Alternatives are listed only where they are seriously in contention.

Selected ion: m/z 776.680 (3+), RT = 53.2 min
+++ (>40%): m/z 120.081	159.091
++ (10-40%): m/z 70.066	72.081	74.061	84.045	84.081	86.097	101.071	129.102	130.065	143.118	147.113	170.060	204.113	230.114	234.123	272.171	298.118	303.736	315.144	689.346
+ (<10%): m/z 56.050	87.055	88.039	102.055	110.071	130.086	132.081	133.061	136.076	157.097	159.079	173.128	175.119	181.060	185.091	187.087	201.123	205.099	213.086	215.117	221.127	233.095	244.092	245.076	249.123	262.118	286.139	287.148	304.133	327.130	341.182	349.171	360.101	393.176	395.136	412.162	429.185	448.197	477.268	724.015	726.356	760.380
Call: WQNFWDEDQTFAAPDKSDK, 90%
Molecular formula: C105H142N26O35 | Theoretical neutral mass: 2327.0131 Da | Matched intensity: 61% | Bond coverage: 7 of 18 | From protein: Leucine--tRNA ligase (leuS, A0ABN9YPF6)
Fragment matches: immonium P at 70.066 | y1++ at 74.061 | immonium E-H2O at 84.045 | immonium K-NH3 at 84.081 | immonium N at 87.055 | immonium D at 88.039 | immonium Q at 101.071 | immonium E at 102.055 | immonium F at 120.081 | y1-H2O at 129.102 | y1-NH3 at 130.086 | y1 at 147.113 | immonium W at 159.091 | internal-PD-CO at 185.091 | internal-PD at 213.086 | internal-TF-CO at 221.127 | internal-QT at 230.114 | internal-NF-CO at 234.123 | internal-DQ at 244.092 | internal-DE at 245.076 | internal-TF at 249.123 | internal-NF at 262.118 | a2 at 287.148 | b2-NH3 at 298.118 | b2 at 315.144 | internal-PDK at 341.182 | y3 at 349.171 | internal-DED at 360.101 | b3-NH3 at 412.162 | b3 at 429.185 | internal-NFW at 448.197 | y4 at 477.268 | y6 at 689.346 | y7 at 760.380

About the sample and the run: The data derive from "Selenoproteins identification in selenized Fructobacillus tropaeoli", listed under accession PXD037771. The sample derives from Fructobacillus tropaeoli. Protease: trypsin. Note that the data were acquired on Q Exactive HF with HCD fragmentation.